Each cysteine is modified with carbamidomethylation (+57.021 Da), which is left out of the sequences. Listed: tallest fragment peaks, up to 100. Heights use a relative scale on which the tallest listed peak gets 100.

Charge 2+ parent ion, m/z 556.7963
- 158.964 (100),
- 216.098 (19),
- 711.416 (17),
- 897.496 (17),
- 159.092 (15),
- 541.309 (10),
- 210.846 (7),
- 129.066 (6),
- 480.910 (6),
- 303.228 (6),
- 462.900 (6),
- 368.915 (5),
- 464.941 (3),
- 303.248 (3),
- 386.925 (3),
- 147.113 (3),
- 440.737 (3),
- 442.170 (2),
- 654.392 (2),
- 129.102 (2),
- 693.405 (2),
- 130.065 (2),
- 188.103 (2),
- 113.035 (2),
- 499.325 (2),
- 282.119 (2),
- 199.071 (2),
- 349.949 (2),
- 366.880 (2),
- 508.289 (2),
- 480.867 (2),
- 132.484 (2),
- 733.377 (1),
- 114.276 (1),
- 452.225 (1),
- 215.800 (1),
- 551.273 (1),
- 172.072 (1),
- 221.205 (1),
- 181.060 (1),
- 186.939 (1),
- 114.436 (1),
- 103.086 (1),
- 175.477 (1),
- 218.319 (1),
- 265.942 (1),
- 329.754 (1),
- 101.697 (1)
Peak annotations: y1 147.113; y5 541.309; y6 654.392; y7 711.416; y8 897.496; b2 216.098; y1-H2O 129.102; y7-H2O 693.405; y8-NH3^2+ 440.737; b2-NH3 199.071; b4-NH3 442.170; a2 188.103; int GHS 282.119; imm W 159.092
Peptide: TNWGIGHSIK, confident, 99%
Modified residues: none; Elemental formula: C50H77N15O14; Monoisotopic mass: 1111.5774 Da; Backbone bonds with an ion: 5 of 9; Protein: Photosystem I P700 chlorophyll a apoprotein A2 (psaB, P29255); Location: 293-302

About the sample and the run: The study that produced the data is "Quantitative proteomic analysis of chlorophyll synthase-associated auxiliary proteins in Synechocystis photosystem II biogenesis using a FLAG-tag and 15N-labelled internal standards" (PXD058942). In terms of species, the sample is from Synechocystis sp. PCC 6803. The study examines how chlorophyll synthase (ChlG) associates with Ycf39 and the high-light-inducible proteins HliC and HliD during photosystem II biogenesis in Synechocystis. FLAG-tagged ChlG complexes were pulled down from thylakoid membranes and quantified by mass spectrometry against 15N-labelled artificial protein standards. The deposited runs are two replicate pulldowns from the HliC knock-out strain after a shift to high light. Conditions of this sample: strain: FLAG-ChlG/ΔchlG/ΔhliC; genotype: FLAG-tagged ChlG, chlG deletion, hliC knockout; material: thylakoid membranes; treatment: high light (300 µmol photons m-2 s-1); time: 2 h high light; medium: BG11; extract: anti-FLAG pulldown of FLAG-ChlG complexes. The peptides result from digestion with trypsin. The mass spectrometer was Q Exactive HF.